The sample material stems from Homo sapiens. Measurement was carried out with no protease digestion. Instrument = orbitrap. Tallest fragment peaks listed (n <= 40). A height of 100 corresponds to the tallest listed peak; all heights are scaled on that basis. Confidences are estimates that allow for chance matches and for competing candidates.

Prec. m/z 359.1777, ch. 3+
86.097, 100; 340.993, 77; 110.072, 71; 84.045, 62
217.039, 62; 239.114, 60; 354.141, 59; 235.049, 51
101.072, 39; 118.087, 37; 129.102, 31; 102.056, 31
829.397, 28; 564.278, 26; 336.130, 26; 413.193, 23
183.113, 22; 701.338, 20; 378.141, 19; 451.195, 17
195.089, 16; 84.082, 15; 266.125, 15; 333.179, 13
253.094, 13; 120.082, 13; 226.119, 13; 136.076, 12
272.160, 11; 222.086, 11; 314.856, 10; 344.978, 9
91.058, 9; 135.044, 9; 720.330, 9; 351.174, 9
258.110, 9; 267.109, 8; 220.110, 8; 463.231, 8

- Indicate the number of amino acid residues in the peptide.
  It contains 9 residues.

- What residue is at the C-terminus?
  Valine, V.

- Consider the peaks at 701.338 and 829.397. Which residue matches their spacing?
  Measured gap 128.059 versus residue mass 128.059: a match to glutamine (Q).

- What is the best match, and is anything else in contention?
  THDPLHQEV (almost certain)

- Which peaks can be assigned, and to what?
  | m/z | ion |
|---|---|
| 118.087 | y1 |
| 239.114 | b2 |
| 354.141 | b3 |
| 451.195 | b4 |
| 564.278 | b5 |
| 701.338 | b6 |
| 351.174 | b6++ |
| 829.397 | b7 |
| 336.130 | b3-H2O |
| 253.094 | int HD |
| 258.110 | int QE |
| 266.125 | int HQ |
| 463.231 | int HDPL |
| 84.045 | imm E-H2O |
| 86.097 | imm L/I |
| 101.072 | imm Q |
| 102.056 | imm E |
| 110.072 | imm H |